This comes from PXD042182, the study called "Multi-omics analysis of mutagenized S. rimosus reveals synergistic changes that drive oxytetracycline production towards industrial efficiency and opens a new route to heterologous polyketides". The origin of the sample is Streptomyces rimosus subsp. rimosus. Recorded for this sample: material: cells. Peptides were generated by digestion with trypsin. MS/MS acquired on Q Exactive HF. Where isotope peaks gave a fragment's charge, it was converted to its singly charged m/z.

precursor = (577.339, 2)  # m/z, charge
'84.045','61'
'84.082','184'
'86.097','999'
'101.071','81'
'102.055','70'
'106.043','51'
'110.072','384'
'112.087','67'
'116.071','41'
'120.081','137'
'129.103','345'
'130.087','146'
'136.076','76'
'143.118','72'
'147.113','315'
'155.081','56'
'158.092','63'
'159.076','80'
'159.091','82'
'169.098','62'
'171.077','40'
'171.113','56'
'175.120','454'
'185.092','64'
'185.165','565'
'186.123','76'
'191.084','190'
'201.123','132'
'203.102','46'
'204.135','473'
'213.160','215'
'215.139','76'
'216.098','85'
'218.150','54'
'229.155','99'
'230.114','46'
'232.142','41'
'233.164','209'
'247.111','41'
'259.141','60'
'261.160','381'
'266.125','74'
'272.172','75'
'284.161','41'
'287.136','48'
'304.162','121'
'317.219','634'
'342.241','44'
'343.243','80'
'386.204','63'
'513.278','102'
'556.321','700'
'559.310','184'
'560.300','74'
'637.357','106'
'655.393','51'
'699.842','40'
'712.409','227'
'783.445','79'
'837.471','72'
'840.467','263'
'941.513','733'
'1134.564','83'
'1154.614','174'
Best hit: IVTGAGVPVGQR, almost certain, 99%
Formula: C50H88N16O15
Calculated monoisotopic mass: 1152.6615 Da
Explained intensity: 45%
Backbone bonds with an ion: 7 of 11
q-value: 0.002
Protein: Betaine aldehyde dehydrogenase (gbsA2, A0ABY3Z0N0)
Peptide ends: one end was not made by the enzyme
Stretches of unproven order: I1-V2, P8-Q11
Fragment ions:
y1 +R	175.12
y5	556.32
y6 +V	655.39
y7 +G	712.41
y8 +A	783.45
y9 +G	840.47
y10 +T	941.51
b2 +IV	213.16
y1-NH3	158.09
a2	185.17
int(TG)	159.08
int(VT)	201.12
int(TGA)	230.11
int(TGAG)	287.14
imm Q-NH3	84.05
imm L/I	86.10
imm Q	101.07
imm R-NH3	112.09